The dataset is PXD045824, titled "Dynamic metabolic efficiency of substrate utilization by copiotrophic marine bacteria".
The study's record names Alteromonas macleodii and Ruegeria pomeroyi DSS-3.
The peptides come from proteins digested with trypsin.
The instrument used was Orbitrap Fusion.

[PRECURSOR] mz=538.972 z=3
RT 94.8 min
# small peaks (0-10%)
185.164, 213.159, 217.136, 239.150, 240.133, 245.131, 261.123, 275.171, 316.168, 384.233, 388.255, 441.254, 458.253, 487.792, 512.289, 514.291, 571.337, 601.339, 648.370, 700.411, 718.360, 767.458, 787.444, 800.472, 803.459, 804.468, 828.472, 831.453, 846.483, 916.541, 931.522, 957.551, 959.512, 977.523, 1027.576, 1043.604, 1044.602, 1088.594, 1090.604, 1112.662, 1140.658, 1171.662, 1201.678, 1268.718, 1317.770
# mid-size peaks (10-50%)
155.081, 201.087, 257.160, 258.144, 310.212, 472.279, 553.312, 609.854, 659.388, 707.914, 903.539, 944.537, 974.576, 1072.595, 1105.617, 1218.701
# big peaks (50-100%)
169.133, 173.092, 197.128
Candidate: AEPVLMAVRPYIQK
P(correct): 0.99
Other candidates: nothing close
Modified residues: none
Molecular formula: C74H123N19O19S
Calculated monoisotopic mass: 1613.8963 Da
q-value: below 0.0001
Protein match: Putrescine-binding periplasmic protein (potF, Q5LMU3)
Residues: 201-214
Neutral mass: 1613.894 Da
Residues whose order the peaks leave open: A1-E2, P10-Y11, Q13-K14
Annotated peaks:
int PV-CO: 169.133
a2: 173.092
int PV: 197.128
y10++: 609.854
b2: 201.087
y10: 1218.701
y9: 1105.617
y8: 974.576
int PVL: 310.212
y11++: 659.388
y12++: 707.914
y2-NH3: 258.144
y9++: 553.312
y12+++: 472.279
y2-H2O: 257.160
y7: 903.539
int LM-CO: 217.136
y2: 275.171
int VL-CO: 185.164
y5: 648.370
y6: 804.468
int VL: 213.159
y8++: 487.792
int LM: 245.131
y8-NH3: 957.551
y11: 1317.770
y10-NH3++: 601.339
int PVLMA: 512.289
y9-NH3: 1088.594
y10-NH3: 1201.678
int PVLM: 441.254
int PY: 261.123
y3: 388.255
int LMA: 316.168
int MAVR: 458.253
y6-NH3: 787.444